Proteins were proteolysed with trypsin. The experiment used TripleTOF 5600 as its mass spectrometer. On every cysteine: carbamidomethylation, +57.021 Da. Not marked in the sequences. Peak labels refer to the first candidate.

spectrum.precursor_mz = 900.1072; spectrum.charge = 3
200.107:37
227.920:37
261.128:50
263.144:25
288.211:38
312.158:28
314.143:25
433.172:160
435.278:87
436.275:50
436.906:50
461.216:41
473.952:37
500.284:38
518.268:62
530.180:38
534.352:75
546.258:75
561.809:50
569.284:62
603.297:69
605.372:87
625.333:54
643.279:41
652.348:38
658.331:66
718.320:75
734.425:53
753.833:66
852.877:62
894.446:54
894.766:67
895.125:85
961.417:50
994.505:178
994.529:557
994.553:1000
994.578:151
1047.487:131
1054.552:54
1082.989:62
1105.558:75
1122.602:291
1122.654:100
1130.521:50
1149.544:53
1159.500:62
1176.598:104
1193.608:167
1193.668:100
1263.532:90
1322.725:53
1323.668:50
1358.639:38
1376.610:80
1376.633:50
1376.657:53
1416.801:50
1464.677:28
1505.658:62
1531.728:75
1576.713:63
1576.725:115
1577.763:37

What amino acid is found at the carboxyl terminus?
That is arginine (R).

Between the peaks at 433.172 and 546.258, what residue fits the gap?
A gap of 113.086 fits leucine or isoleucine (L/I), residue mass 113.084.

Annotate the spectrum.
433.172 -> b4 | 435.278 -> y3 | 518.268 -> a5 | 534.352 -> y4 | 546.258 -> b5 | 561.809 -> y9^2+ | 605.372 -> y5 | 718.320 -> b7 | 734.425 -> y6 | 894.446 -> precursor-17^3+ | 994.529 -> y8 | 1047.487 -> b10 | 1105.558 -> y9-17 | 1122.602 -> y9 | 1130.521 -> b11-18 | 1176.598 -> y10-17 | 1193.608 -> y10 | 1263.532 -> b12 | 1358.639 -> b13-18 | 1376.633 -> b13 | 1505.658 -> b14 | 1576.713 -> b15

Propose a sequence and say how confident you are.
{"GM(ox)LDIGDESLTDLEAQPYEAVFLR": "almost certain, 99%"}

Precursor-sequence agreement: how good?
The error is +5.7 ppm, given a calculated m/z of 900.1021.

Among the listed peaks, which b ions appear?
b4, b5, b7, b10, b12, b13, b14 and b15.

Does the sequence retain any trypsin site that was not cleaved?
Missed cleavages: none.

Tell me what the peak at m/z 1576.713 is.
m/z: 1576.713 | Ion: b15 | Description: the first 15 residues (GMLDIGDESLTDLEA), charge 1+